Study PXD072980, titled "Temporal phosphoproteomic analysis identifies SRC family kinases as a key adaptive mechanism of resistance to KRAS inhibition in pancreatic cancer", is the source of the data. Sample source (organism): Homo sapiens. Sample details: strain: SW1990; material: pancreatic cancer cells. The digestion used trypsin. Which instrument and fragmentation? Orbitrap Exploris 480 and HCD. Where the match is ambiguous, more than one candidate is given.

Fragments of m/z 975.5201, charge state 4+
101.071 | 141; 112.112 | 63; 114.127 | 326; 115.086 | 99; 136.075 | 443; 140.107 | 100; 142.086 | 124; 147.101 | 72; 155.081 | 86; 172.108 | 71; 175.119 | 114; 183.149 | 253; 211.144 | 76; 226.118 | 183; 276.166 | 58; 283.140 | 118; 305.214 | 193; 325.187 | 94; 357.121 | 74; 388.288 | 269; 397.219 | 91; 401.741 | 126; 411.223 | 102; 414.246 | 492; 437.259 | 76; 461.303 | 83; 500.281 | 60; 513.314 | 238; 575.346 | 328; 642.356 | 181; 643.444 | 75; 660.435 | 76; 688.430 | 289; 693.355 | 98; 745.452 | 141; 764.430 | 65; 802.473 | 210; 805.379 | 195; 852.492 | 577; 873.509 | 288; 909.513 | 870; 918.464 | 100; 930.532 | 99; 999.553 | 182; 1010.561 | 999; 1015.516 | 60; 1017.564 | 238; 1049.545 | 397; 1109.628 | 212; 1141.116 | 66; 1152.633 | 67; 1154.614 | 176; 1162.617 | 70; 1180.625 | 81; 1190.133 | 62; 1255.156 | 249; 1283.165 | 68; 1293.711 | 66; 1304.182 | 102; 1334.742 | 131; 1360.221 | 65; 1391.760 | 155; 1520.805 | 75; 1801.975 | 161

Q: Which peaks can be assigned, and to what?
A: 175.119 y1 +R, 414.246 y4 +PAA, 513.314 y5 +V, 642.356 y6 +E, 852.492 y8 +PI, 909.513 y9 +G, 1010.561 y10 +T, 1109.628 y11 +V, 1334.742 y13 +PQ, 1391.760 y14 +G, 1520.805 y15 +E, 1801.975 y18 +PLA, 1360.221 y22²⁺, 461.303 b2 +[TMTpro]-GV, 575.346 b3 +N, 688.430 b4 +I, 745.452 b5 +G, 802.473 b6 +G, 873.509 b7 +A, 930.532 b8 +G, 1017.564 b9 +S, 1180.625 b10 +Y, 1293.711 b11 +I, 1049.545 b14²⁺ +Y[Phospho]EK[TMTpro], 1154.614 b16²⁺ +PL, 1190.133 b17²⁺ +A, 1283.165 b19²⁺ +EG, 397.219 y4-NH3, 999.553 b9-H2O, 1162.617 b10-H2O, 660.435 a4, 1152.633 a10, 155.081 int GP, 183.149 int PL-CO, 211.144 int PL, 226.118 int PQ, 283.140 int GPQ, 325.187 int PQV, 357.121 int IY[Phospho], 411.223 int PLAE, 643.444 int K[TMTpro]PL, 805.379 int Y[Phospho]EK[TMTpro], 918.464 int IY[Phospho]EK[TMTpro], 101.071 imm. Q, 136.075 imm. Y, 305.214 cleaved tag

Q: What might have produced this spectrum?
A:
1) [TMTpro]-GVNIGGAGSYIY[Phospho]EK[TMTpro]PLAEGPQVTGPIEVPAAR: 0.99

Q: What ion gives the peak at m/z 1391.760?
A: At m/z 1391.760: y14, corresponding to the last 14 residues (GPQVTGPIEVPAAR), charge 1+.